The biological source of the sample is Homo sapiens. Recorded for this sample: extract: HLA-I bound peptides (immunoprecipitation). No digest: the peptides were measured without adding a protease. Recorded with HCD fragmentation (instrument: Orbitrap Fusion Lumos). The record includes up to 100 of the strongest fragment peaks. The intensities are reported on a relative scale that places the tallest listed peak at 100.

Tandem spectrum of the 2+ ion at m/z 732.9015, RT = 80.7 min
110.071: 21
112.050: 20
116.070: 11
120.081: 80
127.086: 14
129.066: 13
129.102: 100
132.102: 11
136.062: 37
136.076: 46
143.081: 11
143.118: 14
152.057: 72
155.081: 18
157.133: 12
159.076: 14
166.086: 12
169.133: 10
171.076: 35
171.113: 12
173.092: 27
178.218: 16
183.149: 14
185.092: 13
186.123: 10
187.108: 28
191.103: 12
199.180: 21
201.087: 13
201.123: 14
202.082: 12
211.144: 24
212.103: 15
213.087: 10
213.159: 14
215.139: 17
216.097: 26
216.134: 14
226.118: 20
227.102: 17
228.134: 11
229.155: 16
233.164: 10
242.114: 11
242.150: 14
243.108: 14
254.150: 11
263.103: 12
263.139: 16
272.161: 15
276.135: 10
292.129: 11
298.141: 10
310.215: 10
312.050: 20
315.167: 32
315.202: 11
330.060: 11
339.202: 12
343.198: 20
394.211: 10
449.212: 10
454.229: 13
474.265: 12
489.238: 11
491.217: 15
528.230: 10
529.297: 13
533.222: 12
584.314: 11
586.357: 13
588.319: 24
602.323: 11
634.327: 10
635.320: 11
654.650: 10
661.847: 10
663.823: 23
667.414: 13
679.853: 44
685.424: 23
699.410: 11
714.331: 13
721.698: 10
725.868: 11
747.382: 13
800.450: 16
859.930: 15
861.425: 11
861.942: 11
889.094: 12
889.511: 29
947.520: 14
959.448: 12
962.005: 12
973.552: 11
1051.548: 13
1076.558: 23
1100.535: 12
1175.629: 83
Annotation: {"y2 +AT": 191.103, "b2 +VS": 187.108, "b3 +K": 315.202, "b6 +TLG": 586.357, "b7 +V": 685.424, "b8 +D": 800.450, "b9 +F": 947.520, "b9^2": 474.265, "b11 +ID": 1175.629, "b11^2": 588.319, "y2-H2O": 173.092, "y3-H2O": 272.161, "b7-H2O": 667.414, "int(DFID)": 491.217, "immonium F": 120.081}
Possible sequences:
  VSKTLGVDFIDVAT (prob. 0.99)
Modifications: none
Precursor error: +0.9 ppm
Matched intensity: 21%
Bond coverage: 8 of 13
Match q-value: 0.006
Source protein: Carbamoyl-phosphate synthase [ammonia], mitochondrial (CPS1, P31327)
Neutral mass: 1463.788 Da